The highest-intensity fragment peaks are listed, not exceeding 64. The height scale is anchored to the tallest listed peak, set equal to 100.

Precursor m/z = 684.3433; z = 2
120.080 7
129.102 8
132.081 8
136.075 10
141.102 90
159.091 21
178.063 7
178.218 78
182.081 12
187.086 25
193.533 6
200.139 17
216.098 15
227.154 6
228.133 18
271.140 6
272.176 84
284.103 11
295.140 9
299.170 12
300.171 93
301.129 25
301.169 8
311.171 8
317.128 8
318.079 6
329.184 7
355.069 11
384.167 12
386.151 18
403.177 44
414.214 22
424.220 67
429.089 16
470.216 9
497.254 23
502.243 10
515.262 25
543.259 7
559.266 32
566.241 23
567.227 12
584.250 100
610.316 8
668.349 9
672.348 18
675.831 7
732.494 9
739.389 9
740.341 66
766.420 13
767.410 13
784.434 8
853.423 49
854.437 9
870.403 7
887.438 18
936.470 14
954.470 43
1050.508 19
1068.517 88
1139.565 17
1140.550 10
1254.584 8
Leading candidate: LWNTLGVC[Carbamidomethyl]K[GG]Y
Match probability: 0.99
Modified residues: carbamidomethylation on C8 and a diglycine remnant of ubiquitin on K9
Molecular formula: C62H94N16O17S
Calculated monoisotopic mass: 1366.6704 Da
Precursor mass error: +1.2 ppm
Explained intensity: 65%
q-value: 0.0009
Source protein: Small ribosomal subunit protein RACK1 (RACK1, P63244)
Protein positions: 131-140
Organism: Homo sapiens
Neutral mass: 1366.672 Da
Specificity: one end was not made by the enzyme
Residues the ladder does not order: G6-V7
Ion assignments: y1 = 182.081, y2 = 424.220, y3 = 584.250, y5 = 740.341, y6 = 853.423, y7 = 954.470, y8 = 1068.517, y9 = 1254.584, b2 = 300.171, b3 = 414.214, b4 = 515.262, b7 = 784.434, y3-H2O = 566.241, y3-NH3 = 567.227, y7-H2O = 936.470, y8-H2O = 1050.508, b4-H2O = 497.254, b7-H2O = 766.420, b7-NH3 = 767.410, a2 = 272.176, p-NH3(2+) = 675.831, int NT = 216.098, int WN = 301.129, int NTL-H2O = 311.171, int GVC[Carbamidomethyl] = 317.128, int NTL = 329.184, int C[Carbamidomethyl]K[GG] = 403.177, int VC[Carbamidomethyl]K[GG] = 502.243, int GVC[Carbamidomethyl]K[GG] = 559.266, immonium Y = 136.075, immonium W = 159.091

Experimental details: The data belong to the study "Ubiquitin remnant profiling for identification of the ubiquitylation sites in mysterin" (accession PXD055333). The sample was prepared from Homo sapiens. Proteins were subjected to digestion with trypsin. Acquisition details: instrument Orbitrap Fusion Lumos, fragmentation HCD.